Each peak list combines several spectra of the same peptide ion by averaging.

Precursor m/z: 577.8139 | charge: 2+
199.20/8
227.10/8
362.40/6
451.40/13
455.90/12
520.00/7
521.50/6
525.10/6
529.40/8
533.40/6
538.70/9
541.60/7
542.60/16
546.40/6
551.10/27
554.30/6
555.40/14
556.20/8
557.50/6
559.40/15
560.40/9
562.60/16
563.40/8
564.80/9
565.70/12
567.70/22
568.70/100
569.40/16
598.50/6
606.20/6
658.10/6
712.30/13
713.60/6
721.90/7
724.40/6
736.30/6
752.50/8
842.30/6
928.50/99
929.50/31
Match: ILSENFYIR
ID confidence: confident, 99%
Monoisotopic mass: 1153.6132 Da
Backbone bonds with an ion: 5 of 8
Protein: tRNA N(3)-methylcytidine methyltransferase trm140 (trm140, Q9P7L6)
Taxon: Schizosaccharomyces pombe
Residues the ladder does not order: S3-E4, Y7-R9
Identified fragments: a2 = 199.20 | b2 = 227.10 | y3 = 451.40 | y7-H2O(2+) = 455.90 | y8(2+) = 521.50 | b5 = 557.50 | parent-H2O(2+) = 568.70 | y4 = 598.50 | y5 = 712.30 | y7 = 928.50 | y7 13C = 929.50

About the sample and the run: This sample is of Schizosaccharomyces pombe origin. Fragmented by CID. Fragment m/z values are accurate only to about 0.5.